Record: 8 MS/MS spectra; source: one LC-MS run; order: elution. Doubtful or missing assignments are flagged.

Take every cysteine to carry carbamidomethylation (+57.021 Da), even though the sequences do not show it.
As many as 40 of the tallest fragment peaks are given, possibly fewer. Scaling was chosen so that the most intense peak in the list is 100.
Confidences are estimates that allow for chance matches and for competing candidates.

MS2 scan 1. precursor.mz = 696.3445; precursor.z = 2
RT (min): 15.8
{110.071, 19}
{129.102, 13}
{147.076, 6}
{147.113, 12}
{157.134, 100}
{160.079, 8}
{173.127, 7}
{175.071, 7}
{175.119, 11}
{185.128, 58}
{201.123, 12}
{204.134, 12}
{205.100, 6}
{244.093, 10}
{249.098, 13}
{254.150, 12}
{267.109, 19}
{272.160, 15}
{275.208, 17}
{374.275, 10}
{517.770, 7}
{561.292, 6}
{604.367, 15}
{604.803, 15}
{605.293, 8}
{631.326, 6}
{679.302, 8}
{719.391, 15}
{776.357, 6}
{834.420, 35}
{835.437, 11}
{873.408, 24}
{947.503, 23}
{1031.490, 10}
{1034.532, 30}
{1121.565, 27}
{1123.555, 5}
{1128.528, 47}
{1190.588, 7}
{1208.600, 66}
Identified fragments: none
Candidate: not identified
Measured neutral mass: 1390.674 Da

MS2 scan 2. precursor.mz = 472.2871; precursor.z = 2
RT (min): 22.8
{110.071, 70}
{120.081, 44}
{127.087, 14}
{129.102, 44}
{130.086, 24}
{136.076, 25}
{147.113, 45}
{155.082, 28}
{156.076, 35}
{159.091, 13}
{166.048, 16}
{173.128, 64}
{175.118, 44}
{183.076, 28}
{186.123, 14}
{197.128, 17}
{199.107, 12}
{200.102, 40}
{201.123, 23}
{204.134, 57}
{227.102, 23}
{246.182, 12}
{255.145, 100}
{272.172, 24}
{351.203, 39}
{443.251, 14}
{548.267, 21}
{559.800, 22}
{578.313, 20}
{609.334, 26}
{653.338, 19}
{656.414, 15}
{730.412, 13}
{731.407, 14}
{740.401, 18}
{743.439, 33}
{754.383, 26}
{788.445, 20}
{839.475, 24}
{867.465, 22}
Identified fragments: none
Candidate: unknown
Measured neutral mass: 942.560 Da

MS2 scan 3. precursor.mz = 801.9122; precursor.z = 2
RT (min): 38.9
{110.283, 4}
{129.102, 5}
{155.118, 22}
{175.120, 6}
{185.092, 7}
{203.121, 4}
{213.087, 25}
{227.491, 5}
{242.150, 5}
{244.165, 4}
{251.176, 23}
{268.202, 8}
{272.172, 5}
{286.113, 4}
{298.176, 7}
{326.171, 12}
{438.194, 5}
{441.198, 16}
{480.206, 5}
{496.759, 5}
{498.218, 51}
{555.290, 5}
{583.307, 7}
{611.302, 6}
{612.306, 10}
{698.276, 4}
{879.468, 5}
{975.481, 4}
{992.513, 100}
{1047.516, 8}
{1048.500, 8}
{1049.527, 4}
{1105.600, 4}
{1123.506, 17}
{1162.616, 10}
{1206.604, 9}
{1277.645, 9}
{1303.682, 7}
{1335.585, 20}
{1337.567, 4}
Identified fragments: y1 (175.120); a3 (298.176); b3 (326.171); b4 (441.198); b5-H2O (480.206); b5 (498.218); y9 (1105.600); y10 (1162.616); y11 (1277.645)
Candidate: VPEDGVQLTEKMTR, moderate, 70%; else another sequence or form, very low, 30%
Measured neutral mass: 1601.810 Da

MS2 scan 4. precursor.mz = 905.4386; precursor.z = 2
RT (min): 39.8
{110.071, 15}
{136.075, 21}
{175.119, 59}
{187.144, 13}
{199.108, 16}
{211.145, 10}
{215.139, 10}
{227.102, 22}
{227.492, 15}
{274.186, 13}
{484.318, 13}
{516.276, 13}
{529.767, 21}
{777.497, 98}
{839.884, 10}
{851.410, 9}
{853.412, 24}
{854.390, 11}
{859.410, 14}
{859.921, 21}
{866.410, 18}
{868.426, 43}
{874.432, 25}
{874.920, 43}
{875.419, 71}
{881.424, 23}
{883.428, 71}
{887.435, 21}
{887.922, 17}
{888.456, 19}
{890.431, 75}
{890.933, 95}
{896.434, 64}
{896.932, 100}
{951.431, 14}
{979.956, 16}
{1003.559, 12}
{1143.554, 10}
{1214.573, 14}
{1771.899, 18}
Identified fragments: none
Candidate: unidentified
Measured neutral mass: 1808.863 Da

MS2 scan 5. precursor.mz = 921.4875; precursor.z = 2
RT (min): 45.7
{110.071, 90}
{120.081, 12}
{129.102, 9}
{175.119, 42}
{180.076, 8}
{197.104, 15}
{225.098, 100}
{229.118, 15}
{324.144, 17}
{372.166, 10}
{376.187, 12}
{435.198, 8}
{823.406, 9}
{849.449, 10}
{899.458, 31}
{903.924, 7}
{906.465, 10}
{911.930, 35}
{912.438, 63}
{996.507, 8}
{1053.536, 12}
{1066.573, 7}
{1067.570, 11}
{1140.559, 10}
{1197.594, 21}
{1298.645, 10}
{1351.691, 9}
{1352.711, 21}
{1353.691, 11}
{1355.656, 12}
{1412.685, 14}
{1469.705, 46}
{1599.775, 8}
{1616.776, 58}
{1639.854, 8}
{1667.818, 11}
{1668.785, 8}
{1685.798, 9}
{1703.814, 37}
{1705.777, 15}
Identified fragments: none
Candidate: not identified
Measured neutral mass: 1840.960 Da

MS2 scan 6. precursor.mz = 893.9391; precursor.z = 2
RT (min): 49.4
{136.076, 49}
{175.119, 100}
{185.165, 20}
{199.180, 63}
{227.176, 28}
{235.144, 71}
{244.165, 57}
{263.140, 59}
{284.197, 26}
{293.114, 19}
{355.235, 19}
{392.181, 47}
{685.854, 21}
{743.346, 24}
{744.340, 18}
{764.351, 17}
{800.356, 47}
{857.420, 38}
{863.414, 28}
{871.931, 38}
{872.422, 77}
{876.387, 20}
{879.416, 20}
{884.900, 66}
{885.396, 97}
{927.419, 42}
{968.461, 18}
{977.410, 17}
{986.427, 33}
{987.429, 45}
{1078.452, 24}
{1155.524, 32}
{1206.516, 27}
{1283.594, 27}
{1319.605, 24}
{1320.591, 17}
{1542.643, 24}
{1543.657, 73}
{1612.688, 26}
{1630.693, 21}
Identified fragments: none
Candidate: no peptide assigned
Measured neutral mass: 1785.864 Da
Some peaks fit a peptide that may have been co-isolated: VIAALLQTMEDQGNQR (2+, m/z 893.96): y1 (175.119); b3 (284.197); b4 (355.235); y8 (977.410); y9 (1078.452); y10 (1206.516); y11 (1319.605)

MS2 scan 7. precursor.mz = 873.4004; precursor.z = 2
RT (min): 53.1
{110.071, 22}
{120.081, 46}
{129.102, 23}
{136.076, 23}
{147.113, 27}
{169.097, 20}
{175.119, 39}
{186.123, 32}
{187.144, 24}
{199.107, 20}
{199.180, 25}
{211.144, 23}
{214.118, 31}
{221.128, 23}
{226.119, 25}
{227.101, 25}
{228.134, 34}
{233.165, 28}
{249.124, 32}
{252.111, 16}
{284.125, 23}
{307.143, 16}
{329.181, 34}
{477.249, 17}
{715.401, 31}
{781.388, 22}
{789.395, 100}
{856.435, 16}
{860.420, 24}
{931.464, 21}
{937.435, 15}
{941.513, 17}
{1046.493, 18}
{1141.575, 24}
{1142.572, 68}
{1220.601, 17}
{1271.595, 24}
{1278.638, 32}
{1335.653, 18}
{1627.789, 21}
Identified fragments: none
Candidate: no confident match
Measured neutral mass: 1744.786 Da

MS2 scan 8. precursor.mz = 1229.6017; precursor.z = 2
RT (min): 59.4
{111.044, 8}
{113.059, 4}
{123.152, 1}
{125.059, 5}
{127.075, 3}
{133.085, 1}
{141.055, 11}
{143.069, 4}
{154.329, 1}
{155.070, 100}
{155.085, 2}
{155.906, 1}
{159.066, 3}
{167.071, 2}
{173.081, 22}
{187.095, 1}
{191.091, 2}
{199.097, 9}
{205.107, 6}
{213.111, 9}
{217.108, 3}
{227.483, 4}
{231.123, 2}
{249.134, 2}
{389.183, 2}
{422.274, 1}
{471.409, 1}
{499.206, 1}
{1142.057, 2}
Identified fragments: none
Candidate: none found
Measured neutral mass: 2457.189 Da

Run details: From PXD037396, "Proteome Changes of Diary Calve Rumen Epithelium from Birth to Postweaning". Sample origin: Bos taurus. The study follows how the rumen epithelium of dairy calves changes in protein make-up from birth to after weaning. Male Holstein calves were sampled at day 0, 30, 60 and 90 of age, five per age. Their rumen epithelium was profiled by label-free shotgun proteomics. Rumen epithelium ground in liquid nitrogen, lysed in urea buffer, reduced, alkylated, acetone precipitated, trypsin digested and C18 desalted. Label-free nanoLC-MS/MS on a C18 column with a Q Exactive HF, data-dependent top-40 HCD. Sample conditions: strain: Holstein; material: rumen epithelium. Digestion of the proteins employed trypsin. Acquired on Q Exactive HF with HCD.